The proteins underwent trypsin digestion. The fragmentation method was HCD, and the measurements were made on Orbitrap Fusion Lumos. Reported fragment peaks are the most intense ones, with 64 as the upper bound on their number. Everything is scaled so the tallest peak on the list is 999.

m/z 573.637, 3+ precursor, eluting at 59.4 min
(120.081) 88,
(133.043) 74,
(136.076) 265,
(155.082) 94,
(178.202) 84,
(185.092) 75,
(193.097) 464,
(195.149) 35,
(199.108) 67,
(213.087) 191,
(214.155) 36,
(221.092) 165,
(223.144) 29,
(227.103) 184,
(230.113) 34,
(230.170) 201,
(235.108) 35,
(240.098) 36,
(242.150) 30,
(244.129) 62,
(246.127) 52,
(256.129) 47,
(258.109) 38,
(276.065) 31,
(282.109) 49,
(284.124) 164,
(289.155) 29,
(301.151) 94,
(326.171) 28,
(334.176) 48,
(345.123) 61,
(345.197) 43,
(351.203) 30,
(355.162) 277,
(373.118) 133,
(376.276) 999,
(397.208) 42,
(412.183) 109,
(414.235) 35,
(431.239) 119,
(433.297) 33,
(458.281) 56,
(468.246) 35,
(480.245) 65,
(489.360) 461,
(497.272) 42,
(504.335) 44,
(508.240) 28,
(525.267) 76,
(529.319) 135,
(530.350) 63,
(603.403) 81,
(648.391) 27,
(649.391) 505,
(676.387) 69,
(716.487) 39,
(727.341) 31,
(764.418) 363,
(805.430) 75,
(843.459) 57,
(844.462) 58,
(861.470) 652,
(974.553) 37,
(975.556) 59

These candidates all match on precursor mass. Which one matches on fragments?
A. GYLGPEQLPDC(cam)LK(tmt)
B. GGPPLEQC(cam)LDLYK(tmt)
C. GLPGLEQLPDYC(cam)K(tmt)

A, sequence GYLGPEQLPDC(cam)LK(tmt). Ion types: b and y; matched: 9 for A, 1 for B and 1 for C.

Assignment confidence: very strong
Matched peaks: 376.28 -> y(1), 861.47 -> y(5), 649.39 -> y(3), 193.10 -> a(2), 489.36 -> y(2), 764.42 -> y(4), 355.16 -> int(PEQ), 136.08 -> imm(Y), 230.17 -> whole tag, 213.09 -> int(PD), 227.10 -> int(PE), 221.09 -> b(2), 284.12 -> int(GPE), 373.12 -> int(PDC(cam)), 431.24 -> y(5)²⁺, 412.18 -> int(GPEQ), 155.08 -> int(GP), 185.09 -> int(PD-CO), 133.04 -> imm(C(cam)), 199.11 -> int(PE-CO), 844.46 -> y(5)-H2O iso1, 843.46 -> y(5)-H2O, 334.18 -> b(3), 397.21 -> int(LGPE), 258.11 -> int(EQ), 974.55 -> y(6), 240.10 -> int(EQ-H2O), 214.16 -> int(QL-CO), 468.25 -> int(PEQL), 230.11 -> int(EQ-CO), 276.07 -> int(DC(cam)), 727.34 -> b(7)-H2O, 242.15 -> int(QL), 326.17 -> int(LPD)